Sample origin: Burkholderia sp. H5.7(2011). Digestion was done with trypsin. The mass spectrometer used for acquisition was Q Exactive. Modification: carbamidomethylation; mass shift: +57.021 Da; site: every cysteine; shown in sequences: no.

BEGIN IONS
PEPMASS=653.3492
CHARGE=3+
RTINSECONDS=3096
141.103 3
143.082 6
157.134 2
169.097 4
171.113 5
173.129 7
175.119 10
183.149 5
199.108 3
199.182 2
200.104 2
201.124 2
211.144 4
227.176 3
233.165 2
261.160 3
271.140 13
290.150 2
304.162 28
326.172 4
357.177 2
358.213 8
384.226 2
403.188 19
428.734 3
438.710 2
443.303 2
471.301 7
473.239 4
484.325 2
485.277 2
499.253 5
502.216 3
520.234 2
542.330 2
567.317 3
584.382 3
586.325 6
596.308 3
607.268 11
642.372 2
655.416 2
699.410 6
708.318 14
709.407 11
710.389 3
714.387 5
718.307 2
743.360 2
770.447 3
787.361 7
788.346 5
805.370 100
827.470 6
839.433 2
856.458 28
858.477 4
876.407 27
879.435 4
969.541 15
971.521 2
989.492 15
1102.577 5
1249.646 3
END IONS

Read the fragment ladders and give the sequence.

The precursor appears at m/z 653.3492 with charge 3+; its neutral mass is 1957.026 Da.

y ions in order from the C-terminus, measured from water plus a proton (19.018):
y1 175.119: +156.101 = R
y2 304.162: +129.043 = E
y4 520.234: +216.072 = a gap consistent with D + T, or E + S
y5 607.268: +87.034 = S
y6 708.318: +101.050 = T
y7 805.370: +97.052 = P
y8 876.407: +71.037 = A
y9 989.492: +113.085 = L/I
y10 1102.577: +113.085 = L/I
y11 1249.646: +147.069 = F
Difference between MH+ and the last y ion: 708.39 = a gap, not read here

Stepping through the b ions from the N-terminus, beginning from a proton (1.007):
b2 143.082: +142.075 = maybe A + A
b3 271.140: +128.058 = Q
b4 384.226: +113.086 = L/I
b5 499.253: +115.027 = D
b6 596.308: +97.055 = P
b8 856.458: +260.150 = a gap consistent with F + L/I
b9 969.541: +113.083 = L/I

Joining the ladders at b 596.308 and y 1249.646: 113.09 = L/I

Together the steps give <gap 142.075>QLDPLFLLAPTS<gap 216.072>ER, with each open stretch written as its mass. Leu and Ile weigh the same, so both are written L.

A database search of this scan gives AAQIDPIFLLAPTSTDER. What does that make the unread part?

142.075 = AA (calculated 142.074)
216.072 = TD (calculated 216.075)
Its calculated mass is 1957.016 Da, and the precursor gives 1957.026.

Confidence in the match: confident
Peaks accounted for:
- y1, 175.119
- y2, 304.162
- y4, 520.234
- y5, 607.268
- y6, 708.318
- y7, 805.370
- y7^2+, 403.188
- y8, 876.407
- y8^2+, 438.710
- y9, 989.492
- y10, 1102.577
- y11, 1249.646
- b2, 143.082
- b3, 271.140
- b4, 384.226
- b5, 499.253
- b6, 596.308
- b8, 856.458
- b9, 969.541
- y7-18, 787.361
- y7-17, 788.346
- b8-17, 839.433
- internal AP-28, 141.103
- internal AP, 169.097
- internal PT-28, 171.113
- internal PI-28, 183.149
- internal PT, 199.108
- internal LL-28, 199.182
- internal AQ, 200.104
- internal PI, 211.144
- internal LL, 227.176
- internal IF-28, 233.165
- internal IF, 261.160
- internal IDP, 326.172
- internal QID, 357.177
- internal PIF, 358.213
- internal PIFL, 471.301
- internal DPIF, 473.239
- internal PTSTD, 502.216
- internal PIFLL, 584.382
- internal PIFLLA, 655.416